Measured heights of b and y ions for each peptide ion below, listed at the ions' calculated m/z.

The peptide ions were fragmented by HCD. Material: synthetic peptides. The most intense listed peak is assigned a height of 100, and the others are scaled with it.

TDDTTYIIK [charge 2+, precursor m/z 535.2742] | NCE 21
147.113 / 14% <y1>
217.082 / 78% <b2>
260.197 / 11% <y2>
332.109 / 19% <b3>
373.281 / 5% <y3>
433.157 / 8% <b4>
484.750 / 2% <y8²⁺>
534.204 / 2% <b5>
536.344 / 10% <y4>
637.392 / 18% <y5>
697.268 / 2% <b6>
738.440 / 23% <y6>
810.352 / 4% <b7>
853.467 / 100% <y7>
923.436 / 3% <b8>
968.494 / 20% <y8>

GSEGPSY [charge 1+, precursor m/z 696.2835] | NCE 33
145.061 / 9% <b2>
182.081 / 4% <y1>
269.113 / 29% <y2>
274.103 / 6% <b3>
331.125 / 7% <b4>
366.166 / 100% <y3>
423.187 / 39% <y4>
428.178 / 3% <b5>
515.210 / 5% <b6>
552.230 / 5% <y5>
639.262 / 2% <y6>

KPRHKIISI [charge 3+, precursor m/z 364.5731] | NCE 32
110.071 / 23% <immonium H>
132.102 / 100% <y1>
219.134 / 71% <y2>
260.161 / 37% <b4²⁺>
324.209 / 29% <b5²⁺>
380.751 / 62% <b6²⁺>
382.256 / 10% <b3>
437.293 / 19% <b7²⁺>
480.809 / 24% <b8²⁺>
482.309 / 25% <y8²⁺>
519.315 / 91% <b4>
647.410 / 23% <b5>
760.494 / 17% <b6>